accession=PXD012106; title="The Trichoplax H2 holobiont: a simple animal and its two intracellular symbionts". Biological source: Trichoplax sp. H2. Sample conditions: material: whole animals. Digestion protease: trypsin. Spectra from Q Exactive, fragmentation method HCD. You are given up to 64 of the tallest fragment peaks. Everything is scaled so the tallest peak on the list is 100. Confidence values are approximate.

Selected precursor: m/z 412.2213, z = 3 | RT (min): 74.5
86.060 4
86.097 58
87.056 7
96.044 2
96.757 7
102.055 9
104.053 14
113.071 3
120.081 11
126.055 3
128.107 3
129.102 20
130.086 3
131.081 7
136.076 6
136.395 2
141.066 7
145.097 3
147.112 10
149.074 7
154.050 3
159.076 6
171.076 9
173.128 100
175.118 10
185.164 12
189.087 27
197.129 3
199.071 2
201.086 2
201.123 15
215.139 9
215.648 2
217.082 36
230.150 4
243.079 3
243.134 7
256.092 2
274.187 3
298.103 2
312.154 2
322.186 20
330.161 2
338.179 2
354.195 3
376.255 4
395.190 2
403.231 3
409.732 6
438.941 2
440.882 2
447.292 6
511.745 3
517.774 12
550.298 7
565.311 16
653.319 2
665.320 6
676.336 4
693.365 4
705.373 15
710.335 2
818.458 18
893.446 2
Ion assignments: [(147.112, "y1"), (376.255, "y3"), (447.292, "y4"), (705.373, "y6"), (818.458, "y7"), (409.732, "y7^2"), (517.774, "y9^2"), (201.123, "b2"), (129.102, "y1-H2O"), (130.086, "y1-NH3"), (565.311, "y10-H2O^2"), (173.128, "a2"), (189.087, "internal-SE-CO"), (199.071, "internal-SE-H2O"), (201.086, "internal-EA"), (215.139, "internal-EL-CO"), (217.082, "internal-SE"), (230.150, "internal-TK"), (243.134, "internal-EL"), (86.097, "immonium L/I"), (102.055, "immonium E")]
Top candidate: SLSELEEATKK (confidence 98%)
Elemental formula: C52H91N13O21; Calculated monoisotopic mass: 1233.6452 Da; Error: -2.6 ppm; Explained intensity: 64%; Bonds covered: 6 of 10; Source protein: PCI domain-containing protein (TRIADDRAFT_59787, B3S6F5)